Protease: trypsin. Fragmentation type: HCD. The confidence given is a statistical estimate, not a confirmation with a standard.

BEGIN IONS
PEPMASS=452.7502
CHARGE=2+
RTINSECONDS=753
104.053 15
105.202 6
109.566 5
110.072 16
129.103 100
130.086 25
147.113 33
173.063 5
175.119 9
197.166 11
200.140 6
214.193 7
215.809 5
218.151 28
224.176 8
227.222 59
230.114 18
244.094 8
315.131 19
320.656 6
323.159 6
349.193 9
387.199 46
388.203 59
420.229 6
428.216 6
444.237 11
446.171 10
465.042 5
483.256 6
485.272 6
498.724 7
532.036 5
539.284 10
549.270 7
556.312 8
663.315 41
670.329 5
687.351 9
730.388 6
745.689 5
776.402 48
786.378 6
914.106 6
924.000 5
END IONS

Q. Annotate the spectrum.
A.
104.053: immonium M
129.103: y1-H2O
130.086: y1-NH3
147.113: y1
200.140: y2-H2O
214.193: a2
218.151: y2
224.176: b2-H2O
315.131: int(NEA)
323.159: y6-H2O++
349.193: y3
420.229: y4
428.216: int(LNEA)
444.237: precursor-NH3++
446.171: int(NEAM)
485.272: b4
539.284: b5-NH3
549.270: y5
556.312: b5
663.315: y6
670.329: b6-NH3
687.351: b6
776.402: y7

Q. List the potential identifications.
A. KLNEAMAK
Est. probability: 99%

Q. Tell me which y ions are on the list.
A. y1, y2, y3, y4, y5, y6 and y7.